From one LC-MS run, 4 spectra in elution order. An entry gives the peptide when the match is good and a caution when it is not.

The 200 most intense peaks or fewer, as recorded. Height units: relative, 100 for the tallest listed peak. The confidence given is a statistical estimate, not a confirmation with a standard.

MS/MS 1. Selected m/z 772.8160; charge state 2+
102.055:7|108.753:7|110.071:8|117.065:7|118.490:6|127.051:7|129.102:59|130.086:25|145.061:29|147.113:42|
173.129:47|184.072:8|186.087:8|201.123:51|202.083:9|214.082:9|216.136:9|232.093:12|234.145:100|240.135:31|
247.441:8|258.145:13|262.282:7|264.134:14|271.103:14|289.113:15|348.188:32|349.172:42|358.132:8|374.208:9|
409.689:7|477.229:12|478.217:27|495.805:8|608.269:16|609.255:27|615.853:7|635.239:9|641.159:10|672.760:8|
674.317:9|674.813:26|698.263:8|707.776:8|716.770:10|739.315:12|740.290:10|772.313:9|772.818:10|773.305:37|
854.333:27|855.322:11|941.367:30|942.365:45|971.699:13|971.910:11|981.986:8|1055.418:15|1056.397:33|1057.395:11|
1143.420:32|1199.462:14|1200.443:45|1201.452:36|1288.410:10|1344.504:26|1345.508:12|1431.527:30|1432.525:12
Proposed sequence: ISGSGSNSDMMEN[Deamidated]SK
Conf.: 55%
Other contenders: ISGSGSN[Deamidated]SDMMENSK (confidence 45%)
The doubt is over which residue is modified.
Explained peaks, assuming the first: {"147.113": "y1", "234.145": "y2", "349.172": "y3", "478.217": "y4", "609.255": "y5", "740.290": "y6", "855.322": "y7", "942.365": "y8", "1056.397": "y9", "1143.420": "y10", "1200.443": "y11", "1344.504": "y13", "672.760": "y13^2+", "1431.527": "y14", "201.123": "b2", "258.145": "b3", "129.102": "y1-H2O", "130.086": "y1-NH3", "216.136": "y2-H2O", "635.239": "y12-H2O^2+", "240.135": "b3-H2O", "173.129": "a2", "772.818": "precursor^2+", "117.065": "internal SG-CO", "127.051": "internal SG-H2O", "145.061": "internal SG", "184.072": "internal SN-H2O", "202.083": "internal SN", "214.082": "internal SGS-H2O", "232.093": "internal SGS", "271.103": "internal SNS-H2O", "289.113": "internal SNS", "102.055": "imm E", "1057.395": "y9 iso1", "1201.452": "y11 iso1", "1345.508": "y13 iso1", "1432.525": "y14 iso1"}

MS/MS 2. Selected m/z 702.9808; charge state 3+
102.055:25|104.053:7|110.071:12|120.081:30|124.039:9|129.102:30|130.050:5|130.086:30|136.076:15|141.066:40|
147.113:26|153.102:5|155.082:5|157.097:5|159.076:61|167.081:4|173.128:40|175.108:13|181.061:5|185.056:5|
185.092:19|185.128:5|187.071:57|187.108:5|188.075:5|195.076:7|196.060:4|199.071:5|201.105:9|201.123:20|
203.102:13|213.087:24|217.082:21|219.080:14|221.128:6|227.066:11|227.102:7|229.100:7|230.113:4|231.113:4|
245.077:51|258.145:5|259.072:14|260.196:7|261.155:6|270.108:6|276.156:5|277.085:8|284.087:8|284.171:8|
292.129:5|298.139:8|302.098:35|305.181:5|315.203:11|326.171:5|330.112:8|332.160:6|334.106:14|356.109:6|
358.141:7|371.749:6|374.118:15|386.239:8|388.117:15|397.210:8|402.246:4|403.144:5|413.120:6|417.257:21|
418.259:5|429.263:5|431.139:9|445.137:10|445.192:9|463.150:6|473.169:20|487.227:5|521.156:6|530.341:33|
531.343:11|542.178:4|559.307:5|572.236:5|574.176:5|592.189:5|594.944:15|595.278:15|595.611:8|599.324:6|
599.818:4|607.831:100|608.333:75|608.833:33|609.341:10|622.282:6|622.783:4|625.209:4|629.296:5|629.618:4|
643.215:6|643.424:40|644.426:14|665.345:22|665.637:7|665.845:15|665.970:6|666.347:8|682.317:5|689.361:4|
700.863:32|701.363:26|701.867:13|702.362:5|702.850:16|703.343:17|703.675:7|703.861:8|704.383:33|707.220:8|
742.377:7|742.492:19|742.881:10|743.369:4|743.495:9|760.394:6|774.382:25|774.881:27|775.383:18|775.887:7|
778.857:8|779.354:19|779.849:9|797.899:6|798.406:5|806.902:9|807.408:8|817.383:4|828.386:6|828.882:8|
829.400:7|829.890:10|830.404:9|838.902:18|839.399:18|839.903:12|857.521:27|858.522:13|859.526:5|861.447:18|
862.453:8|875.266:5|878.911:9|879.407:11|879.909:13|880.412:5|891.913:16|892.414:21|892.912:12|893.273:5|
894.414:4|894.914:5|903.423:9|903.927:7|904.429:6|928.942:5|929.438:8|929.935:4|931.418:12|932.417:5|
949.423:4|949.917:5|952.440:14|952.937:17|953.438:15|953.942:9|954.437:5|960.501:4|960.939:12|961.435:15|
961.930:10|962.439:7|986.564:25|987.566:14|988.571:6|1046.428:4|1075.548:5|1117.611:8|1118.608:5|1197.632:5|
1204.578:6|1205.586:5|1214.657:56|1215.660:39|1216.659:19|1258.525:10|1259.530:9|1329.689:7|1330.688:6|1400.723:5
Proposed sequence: GEDEEM[Oxidation]ADPMEDVIIRNK
Conf.: 99%
Elemental formula: C85H139N23O35S2 | Mass error: -1.9 ppm
Explained peaks: {"147.113": "y1", "261.155": "y2", "417.257": "y3", "530.341": "y4", "643.424": "y5", "742.492": "y6", "371.749": "y6^2+", "857.521": "y7", "429.263": "y7^2+", "986.564": "y8", "1117.611": "y9", "559.307": "y9^2+", "1214.657": "y10", "607.831": "y10^2+", "1329.689": "y11", "665.345": "y11^2+", "1400.723": "y12", "700.863": "y12^2+", "774.382": "y13^2+", "838.902": "y14^2+", "903.423": "y15^2+", "960.939": "y16^2+", "187.071": "b2", "302.098": "b3", "431.139": "b4", "707.220": "b6", "129.102": "y1-H2O", "130.086": "y1-NH3", "1197.632": "y10-NH3", "599.324": "y10-NH3^2+", "742.377": "y13-CH4SO^2+", "806.902": "y14-CH4SO^2+", "829.890": "y14-H2O^2+", "894.414": "y15-H2O^2+", "928.942": "y16-CH4SO^2+", "284.087": "b3-H2O", "542.178": "b5-H2O", "875.266": "b8-H2O", "159.076": "a2", "403.144": "a4", "185.092": "internal DP-CO", "201.105": "internal PM-CO", "213.087": "internal DP", "217.082": "internal ED-CO", "219.080": "internal M[Oxidation]A", "227.066": "internal ED-H2O", "229.100": "internal PM", "245.077": "internal ED", "259.072": "internal EM[Oxidation]-H2O", "277.085": "internal EM[Oxidation]", "334.106": "internal M[Oxidation]AD", "356.109": "internal EDE-H2O", "358.141": "internal PME", "374.118": "internal EDE", "463.150": "internal EM[Oxidation]AD", "473.169": "internal DPME", "521.156": "internal DEEM[Oxidation]", "572.236": "internal PMEDV", "102.055": "imm E", "104.053": "imm M", "188.075": "b2 iso1", "418.259": "y3 iso1", "531.343": "y4 iso1", "608.333": "y10^2+ iso1", "608.833": "y10^2+ iso2", "644.426": "y5 iso1", "665.845": "y11^2+ iso1", "666.347": "y11^2+ iso2", "701.363": "y12^2+ iso1", "701.867": "y12^2+ iso2", "702.362": "y12^2+ iso3", "742.881": "y13-CH4SO^2+ iso1", "743.495": "y6 iso1", "774.881": "y13^2+ iso1", "775.383": "y13^2+ iso2", "775.887": "y13^2+ iso3", "807.408": "y14-CH4SO^2+ iso1", "839.399": "y14^2+ iso1", "839.903": "y14^2+ iso2", "858.522": "y7 iso1", "859.526": "y7 iso2", "894.914": "y15-H2O^2+ iso1", "903.927": "y15^2+ iso1", "904.429": "y15^2+ iso2", "929.438": "y16-CH4SO^2+ iso1", "929.935": "y16-CH4SO^2+ iso2", "961.435": "y16^2+ iso1", "961.930": "y16^2+ iso2", "962.439": "y16^2+ iso3", "987.566": "y8 iso1", "988.571": "y8 iso2", "1118.608": "y9 iso1", "1215.660": "y10 iso1", "1216.659": "y10 iso2", "1330.688": "y11 iso1"}

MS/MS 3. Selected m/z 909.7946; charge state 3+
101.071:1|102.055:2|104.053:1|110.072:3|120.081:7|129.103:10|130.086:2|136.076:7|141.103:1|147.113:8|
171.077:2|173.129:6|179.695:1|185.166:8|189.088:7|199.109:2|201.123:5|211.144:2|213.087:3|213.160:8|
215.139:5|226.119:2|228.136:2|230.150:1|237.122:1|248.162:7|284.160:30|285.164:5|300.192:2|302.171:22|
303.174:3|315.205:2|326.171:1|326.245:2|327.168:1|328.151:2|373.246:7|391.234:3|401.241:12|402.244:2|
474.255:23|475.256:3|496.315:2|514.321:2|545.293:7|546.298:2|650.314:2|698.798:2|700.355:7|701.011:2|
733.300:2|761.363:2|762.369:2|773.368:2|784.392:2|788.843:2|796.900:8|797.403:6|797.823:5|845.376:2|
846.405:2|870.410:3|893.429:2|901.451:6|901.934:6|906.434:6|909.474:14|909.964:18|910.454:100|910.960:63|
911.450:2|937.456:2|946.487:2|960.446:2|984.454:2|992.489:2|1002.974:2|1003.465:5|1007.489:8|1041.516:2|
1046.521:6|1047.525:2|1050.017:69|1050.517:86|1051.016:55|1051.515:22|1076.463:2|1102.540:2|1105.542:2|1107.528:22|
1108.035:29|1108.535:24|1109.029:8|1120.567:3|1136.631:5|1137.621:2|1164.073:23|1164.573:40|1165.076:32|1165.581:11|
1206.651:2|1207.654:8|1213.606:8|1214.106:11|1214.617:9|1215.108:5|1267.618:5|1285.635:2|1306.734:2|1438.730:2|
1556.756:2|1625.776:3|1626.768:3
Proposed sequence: TSLVLDPQTGEVRLEEAQSEAPETK
Conf.: 99%
Elemental formula: C115H191N31O45 | Mass error: +0.3 ppm
Explained peaks: {"147.113": "y1", "248.162": "y2", "474.255": "y4", "545.293": "y5", "761.363": "y7", "937.456": "y17^2+", "1050.017": "y19^2+", "1107.528": "y20^2+", "1164.073": "y21^2+", "1213.606": "y22^2+", "189.088": "b2", "302.171": "b3", "401.241": "b4", "514.321": "b5", "129.103": "y1-H2O", "130.086": "y1-NH3", "230.150": "y2-H2O", "992.489": "y18-H2O^2+", "1041.516": "y19-NH3^2+", "171.077": "b2-H2O", "284.160": "b3-H2O", "496.315": "b5-H2O", "373.246": "a4", "173.129": "internal SL-CO", "185.166": "internal LV-CO", "201.123": "internal SL", "213.087": "internal DP", "213.160": "internal LV", "226.119": "internal PQ", "300.192": "internal SLV", "326.171": "internal LDP", "326.245": "internal LVL", "327.168": "internal PQT", "328.151": "internal PET", "101.071": "imm Q", "102.055": "imm E", "285.164": "b3-H2O iso1", "303.174": "b3 iso1", "402.244": "b4 iso1", "475.256": "y4 iso1", "546.298": "y5 iso1", "762.369": "y7 iso1", "1050.517": "y19^2+ iso1", "1051.016": "y19^2+ iso2", "1051.515": "y19^2+ iso3", "1108.035": "y20^2+ iso1", "1108.535": "y20^2+ iso2", "1109.029": "y20^2+ iso3", "1164.573": "y21^2+ iso1", "1165.076": "y21^2+ iso2", "1165.581": "y21^2+ iso3", "1214.106": "y22^2+ iso1", "1214.617": "y22^2+ iso2", "1215.108": "y22^2+ iso3"}

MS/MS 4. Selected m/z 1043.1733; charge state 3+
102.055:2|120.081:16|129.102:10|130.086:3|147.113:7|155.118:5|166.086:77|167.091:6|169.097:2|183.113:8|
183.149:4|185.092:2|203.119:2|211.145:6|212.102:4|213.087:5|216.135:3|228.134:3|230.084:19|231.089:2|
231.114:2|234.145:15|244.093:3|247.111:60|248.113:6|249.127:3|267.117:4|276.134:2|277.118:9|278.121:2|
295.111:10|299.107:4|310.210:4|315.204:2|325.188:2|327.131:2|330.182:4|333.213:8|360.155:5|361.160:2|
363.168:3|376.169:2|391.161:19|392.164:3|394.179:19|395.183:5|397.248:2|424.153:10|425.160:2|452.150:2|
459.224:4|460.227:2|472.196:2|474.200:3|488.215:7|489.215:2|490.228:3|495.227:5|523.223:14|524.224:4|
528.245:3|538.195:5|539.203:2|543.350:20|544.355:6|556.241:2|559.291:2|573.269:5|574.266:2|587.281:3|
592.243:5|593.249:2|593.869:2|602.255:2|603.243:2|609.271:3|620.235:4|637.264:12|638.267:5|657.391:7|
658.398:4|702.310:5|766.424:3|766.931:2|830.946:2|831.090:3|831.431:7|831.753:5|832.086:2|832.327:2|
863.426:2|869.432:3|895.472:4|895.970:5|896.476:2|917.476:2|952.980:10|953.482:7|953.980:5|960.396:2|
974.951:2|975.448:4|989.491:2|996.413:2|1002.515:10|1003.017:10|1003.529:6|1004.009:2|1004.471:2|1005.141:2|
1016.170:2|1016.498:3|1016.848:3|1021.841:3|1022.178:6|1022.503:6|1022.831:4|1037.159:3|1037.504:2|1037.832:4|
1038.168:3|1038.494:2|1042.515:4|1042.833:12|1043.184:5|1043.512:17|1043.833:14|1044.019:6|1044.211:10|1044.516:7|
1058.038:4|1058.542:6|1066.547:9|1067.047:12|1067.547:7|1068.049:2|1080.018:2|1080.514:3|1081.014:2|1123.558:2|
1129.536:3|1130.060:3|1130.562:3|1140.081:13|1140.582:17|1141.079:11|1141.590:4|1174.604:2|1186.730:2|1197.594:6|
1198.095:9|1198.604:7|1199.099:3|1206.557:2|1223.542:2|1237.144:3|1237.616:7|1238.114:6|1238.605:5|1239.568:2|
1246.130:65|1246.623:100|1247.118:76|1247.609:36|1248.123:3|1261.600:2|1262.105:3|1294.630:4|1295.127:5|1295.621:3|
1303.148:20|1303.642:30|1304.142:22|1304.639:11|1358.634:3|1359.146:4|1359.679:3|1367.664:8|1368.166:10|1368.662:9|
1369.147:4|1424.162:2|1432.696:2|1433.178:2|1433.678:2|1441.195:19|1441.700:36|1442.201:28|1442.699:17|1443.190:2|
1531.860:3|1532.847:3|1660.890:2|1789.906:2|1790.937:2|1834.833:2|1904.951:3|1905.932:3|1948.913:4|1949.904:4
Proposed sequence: VM[Oxidation]FENPDFQVDEESEEFRLLNPLVSK
Conf.: 99%
Elemental formula: C139H211N33O47S | Mass error: +4.0 ppm
Explained peaks: {"147.113": "y1", "234.145": "y2", "333.213": "y3", "543.350": "y5", "657.391": "y6", "1186.730": "y10", "593.869": "y10^2+", "1531.860": "y13", "766.424": "y13^2+", "1660.890": "y14", "830.946": "y14^2+", "895.472": "y15^2+", "1904.951": "y16", "952.980": "y16^2+", "1002.515": "y17^2+", "1066.547": "y18^2+", "1140.081": "y19^2+", "1197.594": "y20^2+", "1246.130": "y21^2+", "1303.148": "y22^2+", "1367.664": "y23^2+", "1441.195": "y24^2+", "247.111": "b2", "394.179": "b3", "523.223": "b4", "637.264": "b5", "996.413": "b8", "1223.542": "b10", "129.102": "y1-H2O", "130.086": "y1-NH3", "216.135": "y2-H2O", "315.204": "y3-H2O", "1058.038": "y18-NH3^2+", "1237.616": "y21-NH3^2+", "1294.630": "y22-NH3^2+", "1432.696": "y24-NH3^2+", "183.113": "b2-CH4SO", "330.182": "b3-CH4SO", "376.169": "b3-H2O", "459.224": "b4-CH4SO", "573.269": "b5-CH4SO", "620.235": "b5-NH3", "495.227": "a4", "609.271": "a5", "1021.841": "precursor-CH4SO^3+", "1037.159": "precursor-H2O^3+", "183.149": "internal PL-CO", "185.092": "internal PD-CO", "211.145": "internal PL", "212.102": "internal NP", "213.087": "internal PD", "228.134": "internal QV", "244.093": "internal EN", "267.117": "internal M[Oxidation]F-CO", "276.134": "internal FQ", "277.118": "internal FE", "295.111": "internal M[Oxidation]F", "310.210": "internal PLV", "325.188": "internal LNP", "327.131": "internal NPD", "360.155": "internal PDF", "391.161": "internal FEN", "424.153": "internal M[Oxidation]FE", "474.200": "internal NPDF", "488.215": "internal FENP", "490.228": "internal DFQV", "538.195": "internal M[Oxidation]FEN", "587.281": "internal PDFQV", "702.310": "internal PDFQVD", "102.055": "imm E", "120.081": "imm F", "248.113": "b2 iso1", "278.121": "internal FE iso1", "361.160": "internal PDF iso1", "392.164": "internal FEN iso1", "395.183": "b3 iso1", "425.160": "internal M[Oxidation]FE iso1", "460.227": "b4-CH4SO iso1", "489.215": "internal FENP iso1", "524.224": "b4 iso1", "539.203": "internal M[Oxidation]FEN iso1", "544.355": "y5 iso1", "638.267": "b5 iso1", "658.398": "y6 iso1", "766.931": "y13^2+ iso1", "895.970": "y15^2+ iso1", "896.476": "y15^2+ iso2", "953.482": "y16^2+ iso1", "953.980": "y16^2+ iso2", "1003.017": "y17^2+ iso1", "1022.178": "precursor-CH4SO^3+ iso1", "1058.542": "y18-NH3^2+ iso1", "1067.047": "y18^2+ iso1", "1067.547": "y18^2+ iso2", "1068.049": "y18^2+ iso3", "1140.582": "y19^2+ iso1", "1141.079": "y19^2+ iso2", "1141.590": "y19^2+ iso3", "1198.095": "y20^2+ iso1", "1198.604": "y20^2+ iso2", "1199.099": "y20^2+ iso3", "1238.114": "y21-NH3^2+ iso1", "1246.623": "y21^2+ iso1", "1247.118": "y21^2+ iso2", "1247.609": "y21^2+ iso3", "1295.127": "y22-NH3^2+ iso1", "1295.621": "y22-NH3^2+ iso2", "1303.642": "y22^2+ iso1", "1304.142": "y22^2+ iso2", "1304.639": "y22^2+ iso3", "1368.166": "y23^2+ iso1", "1368.662": "y23^2+ iso2", "1441.700": "y24^2+ iso1", "1442.201": "y24^2+ iso2", "1442.699": "y24^2+ iso3"}

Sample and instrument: Sample origin: Homo sapiens. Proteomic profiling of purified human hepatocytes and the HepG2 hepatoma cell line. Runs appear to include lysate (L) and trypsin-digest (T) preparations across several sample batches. The sample: method: Q Exactive, LC-MS/MS. Protein digestion was performed with trypsin. Note that fragmentation was by HCD.